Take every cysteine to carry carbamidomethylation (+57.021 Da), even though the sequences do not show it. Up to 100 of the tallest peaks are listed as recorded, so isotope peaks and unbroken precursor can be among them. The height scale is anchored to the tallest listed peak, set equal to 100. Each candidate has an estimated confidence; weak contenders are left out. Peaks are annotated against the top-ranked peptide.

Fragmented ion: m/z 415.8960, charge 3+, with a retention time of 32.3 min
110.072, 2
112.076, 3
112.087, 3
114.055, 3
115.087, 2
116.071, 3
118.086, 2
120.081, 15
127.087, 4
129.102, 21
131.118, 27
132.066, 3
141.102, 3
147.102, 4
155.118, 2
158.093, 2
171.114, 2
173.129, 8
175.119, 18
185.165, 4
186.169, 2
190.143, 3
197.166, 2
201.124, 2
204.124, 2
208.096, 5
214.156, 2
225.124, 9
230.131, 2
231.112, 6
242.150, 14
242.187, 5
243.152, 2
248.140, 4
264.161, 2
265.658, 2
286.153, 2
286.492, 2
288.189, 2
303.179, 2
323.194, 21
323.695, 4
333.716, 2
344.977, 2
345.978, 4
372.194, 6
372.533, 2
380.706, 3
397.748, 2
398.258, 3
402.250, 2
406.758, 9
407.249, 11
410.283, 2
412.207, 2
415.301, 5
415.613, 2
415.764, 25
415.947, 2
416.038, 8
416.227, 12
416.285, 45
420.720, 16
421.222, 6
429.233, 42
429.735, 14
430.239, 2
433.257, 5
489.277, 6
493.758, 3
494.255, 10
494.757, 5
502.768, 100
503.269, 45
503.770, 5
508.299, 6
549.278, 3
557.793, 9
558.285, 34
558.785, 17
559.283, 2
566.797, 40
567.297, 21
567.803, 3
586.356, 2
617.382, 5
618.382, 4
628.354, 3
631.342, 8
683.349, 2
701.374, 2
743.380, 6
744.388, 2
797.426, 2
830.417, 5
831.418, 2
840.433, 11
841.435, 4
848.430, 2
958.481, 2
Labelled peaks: 175.119 is y1, 303.179 is y2, 402.250 is y3, 489.277 is y4, 323.194 is y5++, 380.706 is y6++, 429.233 is y7++, 286.492 is y7+++, 502.768 is y8++, 566.797 is y9++, 242.150 is b2, 158.093 is y1-NH3, 286.153 is y2-NH3, 628.354 is y5-NH3, 743.380 is y6-NH3, 840.433 is y7-NH3, 420.720 is y7-NH3++, 493.758 is y8-H2O++, 494.255 is y8-NH3++, 557.793 is y9-H2O++, 558.285 is y9-NH3++, 225.124 is b2-NH3, 372.194 is b3-NH3, 214.156 is a2, 683.349 is int(PDRSVQ), 112.087 is R-NH3 immonium, 120.081 is F immonium, 243.152 is b2 iso1, 323.695 is y5++ iso1, 421.222 is y7-NH3++ iso1, 429.735 is y7++ iso1, 430.239 is y7++ iso2, 494.757 is y8-NH3++ iso1, 503.269 is y8++ iso1, 503.770 is y8++ iso2, 558.785 is y9-NH3++ iso1, 559.283 is y9-NH3++ iso2, 567.297 is y9++ iso1, 567.803 is y9++ iso2, 744.388 is y6-NH3 iso1, 841.435 is y7-NH3 iso1
Sequence: LQFPDRSVQR
Match confidence: 99%
PTMs: none
Formula: C54H88N18O16
Theoretical neutral mass: 1244.6626 Da
Precursor error: +2.9 ppm
Intensity explained: 62%
Cleavages seen: 9 of 9
From protein: Transcription termination factor 2 (TTF2, Q9UNY4)
Organism: Homo sapiens
Observed mass: 1244.666 Da

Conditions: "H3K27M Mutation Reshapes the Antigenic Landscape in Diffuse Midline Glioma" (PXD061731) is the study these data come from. Sampled organism(s): Homo sapiens. The sample: strain: BT245; material: cells; genotype: H3K27M knockout (mutant H3F3A allele disrupted); health: diffuse midline glioma, H3K27-altered; treatment: untreated; medium: tumour stem medium; extract: HLA class I immunoprecipitation (W6/32). Digestion protocol: none (no protease). Which instrument and fragmentation? Orbitrap Exploris 480 and HCD.